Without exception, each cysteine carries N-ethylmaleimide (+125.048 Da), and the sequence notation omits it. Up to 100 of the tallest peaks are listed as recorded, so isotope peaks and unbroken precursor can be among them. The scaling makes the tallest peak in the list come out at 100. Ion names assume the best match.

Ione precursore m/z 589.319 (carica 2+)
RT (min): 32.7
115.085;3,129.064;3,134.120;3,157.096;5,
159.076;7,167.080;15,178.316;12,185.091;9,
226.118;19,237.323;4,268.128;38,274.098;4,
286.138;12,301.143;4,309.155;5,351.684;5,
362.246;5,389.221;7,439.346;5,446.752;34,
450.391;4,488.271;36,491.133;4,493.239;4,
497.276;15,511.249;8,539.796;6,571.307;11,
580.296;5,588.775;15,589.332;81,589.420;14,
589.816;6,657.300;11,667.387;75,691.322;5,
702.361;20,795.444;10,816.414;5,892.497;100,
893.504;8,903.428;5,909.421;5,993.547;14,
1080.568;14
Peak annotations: 667.39 -> y6 | 795.44 -> y7 | 892.50 -> y8 | 446.75 -> y8++ | 993.55 -> y9 | 497.28 -> y9++ | 1080.57 -> y10 | 185.09 -> b2 | 286.14 -> b3 | 511.25 -> b5 | 488.27 -> y9-H2O++ | 167.08 -> b2-H2O | 268.13 -> b3-H2O | 493.24 -> b5-H2O | 157.10 -> a2 | 226.12 -> int(PQ) | 893.50 -> y8 isotope
Rank 1: PSTPQPLNAPR 99%
Mods: none | Share of listed intensity explained: 61% | Backbone bonds with an ion: 5 of 10 | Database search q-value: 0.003 | Protein: Anticodon-binding domain-domain containing protein (FGENESH: predicted gene_9.423, A0A0K3CPV4) | Protein's organism: Rhodotorula toruloides

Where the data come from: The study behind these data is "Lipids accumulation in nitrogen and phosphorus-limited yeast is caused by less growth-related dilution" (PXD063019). Species in the dataset: Yarrowia lipolytica and Rhodotorula toruloides. Sample details: strain: IFO0880; material: cells; method: label-free data-dependent acquisition, Orbitrap Fusion Lumos. Enzyme used for proteolysis: trypsin. The data were collected using HCD fragmentation.